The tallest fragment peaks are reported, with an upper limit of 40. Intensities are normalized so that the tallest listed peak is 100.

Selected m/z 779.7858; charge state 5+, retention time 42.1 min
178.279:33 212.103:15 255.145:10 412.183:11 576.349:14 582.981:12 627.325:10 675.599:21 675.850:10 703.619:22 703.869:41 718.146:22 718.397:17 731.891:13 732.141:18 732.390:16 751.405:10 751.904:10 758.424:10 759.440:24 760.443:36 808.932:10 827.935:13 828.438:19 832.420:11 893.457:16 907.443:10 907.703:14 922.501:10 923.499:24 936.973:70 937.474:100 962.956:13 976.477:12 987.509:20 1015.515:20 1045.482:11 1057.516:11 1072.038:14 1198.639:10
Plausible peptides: {"GGPAEGQLQENDRVAMVNGVSMDNVEHAFAVQQLRK": 0.60, "anything else": 0.40}
Precursor neutral mass: 3893.893 Da
Peaks accounted for:
178.279 33 unassigned
212.103 15 b3
255.145 10 unassigned
412.183 11 b5
576.349 14 unassigned
582.981 12 unassigned
627.325 10 unassigned
675.599 21 unassigned
675.850 10 unassigned
703.619 22 unassigned
703.869 41 unassigned
718.146 22 unassigned
718.397 17 unassigned
731.891 13 unassigned
732.141 18 unassigned
732.390 16 unassigned
751.405 10 unassigned
751.904 10 unassigned
758.424 10 unassigned
759.440 24 unassigned
760.443 36 unassigned
808.932 10 unassigned
827.935 13 y14^2
828.438 19 y14^2 iso1
832.420 11 unassigned
893.457 16 y15^2
907.443 10 unassigned
907.703 14 unassigned
922.501 10 unassigned
923.499 24 unassigned
936.973 70 y16^2
937.474 100 y16^2 iso1
962.956 13 unassigned
976.477 12 unassigned
987.509 20 unassigned
1015.515 20 unassigned
1045.482 11 unassigned
1057.516 11 unassigned
1072.038 14 y19^2
1198.639 10 unassigned

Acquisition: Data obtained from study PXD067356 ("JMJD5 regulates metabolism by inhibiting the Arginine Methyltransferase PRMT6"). Organisms in this study: Homo sapiens and Mus musculus. Sample details: genotype: JMJD5 catalytically dead mutant. The protease here was trypsin. Mass spectrometer: Orbitrap Fusion Lumos. Fragmentation method: HCD.